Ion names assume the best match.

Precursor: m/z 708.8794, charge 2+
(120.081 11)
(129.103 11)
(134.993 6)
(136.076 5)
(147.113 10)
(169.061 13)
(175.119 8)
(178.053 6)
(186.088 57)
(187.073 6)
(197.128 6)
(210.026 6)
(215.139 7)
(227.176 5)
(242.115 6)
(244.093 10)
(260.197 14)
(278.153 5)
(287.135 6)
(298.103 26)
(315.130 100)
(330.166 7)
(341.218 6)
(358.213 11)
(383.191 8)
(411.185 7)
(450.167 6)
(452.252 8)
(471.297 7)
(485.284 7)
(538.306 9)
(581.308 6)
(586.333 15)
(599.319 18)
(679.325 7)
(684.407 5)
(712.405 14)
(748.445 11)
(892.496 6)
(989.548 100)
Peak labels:
  315.130 b3
  989.548 y9
  186.088 b2
  298.103 b3-NH3
  599.319 PGSPIF internal
  169.061 b2-NH3
  748.445 y6
  120.081 immonium F
  129.103 y1-H2O
  358.213 PIF internal
  244.093 NE internal
  147.113 y1
  538.306 y4
  452.252 PGSPI internal
  411.185 b4-NH3
  471.297 PIFI internal
  892.496 y8
  242.115 PGS internal
  287.135 a3
  278.153 y2
Top hit: ANEIPGSPIFIMK
How sure: 99%
Lower-ranked matches: nothing close
Mods: none
Chemical formula: C65H105N15O18S
Theoretical neutral mass: 1415.7483 Da
Precursor error: -2.8 ppm
Matched intensity: 74%
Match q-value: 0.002
Protein: Acetyl-CoA carboxylase (ACC1, Q00955)
Position in protein: 279-291
Protein's organism: Saccharomyces cerevisiae
Precursor neutral mass: 1415.744 Da
Peptide ends: one end was not made by the enzyme

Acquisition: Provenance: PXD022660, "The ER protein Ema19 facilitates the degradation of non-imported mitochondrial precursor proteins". The study's record names Chlamydomonas reinhardtii and Saccharomyces cerevisiae. The study asks how the ER membrane protein Ema19 affects the fate of mitochondrial precursor proteins that fail to be imported in yeast. Sample conditions: material: cell lysate; medium: full medium with 2% glucose; extract: GFP-Trap co-immunoprecipitation, on-bead tryptic digest. The digesting enzyme was trypsin. Spectrometer: Q Exactive HF. These are deconvoluted peaks, so an ion of higher charge, the precursor included, can appear at its 1+ m/z.